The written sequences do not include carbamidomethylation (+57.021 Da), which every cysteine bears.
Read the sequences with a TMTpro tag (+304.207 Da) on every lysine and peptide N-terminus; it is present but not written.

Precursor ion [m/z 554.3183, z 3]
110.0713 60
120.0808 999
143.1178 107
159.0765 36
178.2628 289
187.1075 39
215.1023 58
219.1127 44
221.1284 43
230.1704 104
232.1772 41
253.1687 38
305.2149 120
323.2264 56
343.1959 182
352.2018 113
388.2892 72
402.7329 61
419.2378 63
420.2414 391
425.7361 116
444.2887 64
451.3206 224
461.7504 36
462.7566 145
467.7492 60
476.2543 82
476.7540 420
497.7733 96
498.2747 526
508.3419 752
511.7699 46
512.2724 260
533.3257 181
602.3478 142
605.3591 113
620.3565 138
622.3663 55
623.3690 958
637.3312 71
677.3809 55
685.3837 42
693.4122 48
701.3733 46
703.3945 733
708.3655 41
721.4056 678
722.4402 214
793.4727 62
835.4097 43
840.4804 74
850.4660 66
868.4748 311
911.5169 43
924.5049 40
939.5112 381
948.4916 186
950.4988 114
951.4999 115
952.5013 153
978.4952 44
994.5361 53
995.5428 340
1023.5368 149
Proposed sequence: N[Deamidated]LSTFAVDGK, 0.99
Elemental formula: C62[13C]14H123N13[15N]4O23; Error: +0.1 ppm; Bond coverage: 9 of 9; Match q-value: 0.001; Source protein: Glutamine amidotransferase-like class 1 domain-containing protein 3, mitochondrial (Gatd3, Q9D172); Protein's organism: Mus musculus
Explained peaks: 120.08 [Imm-F], 187.11 [VD-CO internal], 215.10 [VD internal], 219.11 [FA internal], 305.21 [whole tag], 420.24 [b1], 451.32 [y1], 508.34 [y2], 533.33 [b2], 602.35 [b3-H2O], 605.36 [y3-H2O], 620.36 [b3], 623.37 [y3], 693.41 [a4], 703.39 [b4-H2O], 721.41 [b4], 722.44 [y4], 793.47 [y5], 840.48 [a5], 850.47 [b5-H2O], 868.47 [b5], 911.52 [a6], 939.51 [b6]

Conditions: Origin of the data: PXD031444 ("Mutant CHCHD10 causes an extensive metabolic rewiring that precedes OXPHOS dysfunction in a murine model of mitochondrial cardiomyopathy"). The biological source of the sample is Mus musculus. Cleavage enzyme: trypsin. The mass spectrometer used was Orbitrap Fusion Lumos, with HCD as the fragmentation method.